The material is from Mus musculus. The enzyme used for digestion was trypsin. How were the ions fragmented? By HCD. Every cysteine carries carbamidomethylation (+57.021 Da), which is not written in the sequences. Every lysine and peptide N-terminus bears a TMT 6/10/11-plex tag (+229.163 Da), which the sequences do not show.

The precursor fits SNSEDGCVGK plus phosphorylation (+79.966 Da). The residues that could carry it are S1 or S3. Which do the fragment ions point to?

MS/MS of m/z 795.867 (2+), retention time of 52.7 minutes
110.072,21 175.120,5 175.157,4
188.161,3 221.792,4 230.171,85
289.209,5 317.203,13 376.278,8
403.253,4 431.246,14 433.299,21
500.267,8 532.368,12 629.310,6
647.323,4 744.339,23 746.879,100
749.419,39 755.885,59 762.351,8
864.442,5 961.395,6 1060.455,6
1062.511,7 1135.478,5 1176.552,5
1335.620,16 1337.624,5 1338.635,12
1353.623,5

It sits on S3: SNS(ph)EDGCVGK. S3 accounts for b(1) at 317.203 and b(2) at 431.246, which S1 cannot do.

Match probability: 99%
Matched peaks: 376.278 -> y(1), 433.299 -> y(2), 532.368 -> y(3), 749.419 -> y(5), 864.442 -> y(6), 317.203 -> b(1), 431.246 -> b(2), 1062.511 -> y(8)-H3PO4, 1176.552 -> y(9)-H3PO4, 500.267 -> b(3)-H3PO4, 629.310 -> b(4)-H3PO4, 744.339 -> b(5)-H3PO4, 961.395 -> b(7)-H3PO4, 1060.455 -> b(8)-H3PO4, 289.209 -> a(1), 403.253 -> a(2), 746.879 -> precursor-H3PO4++, 230.171 -> intact tag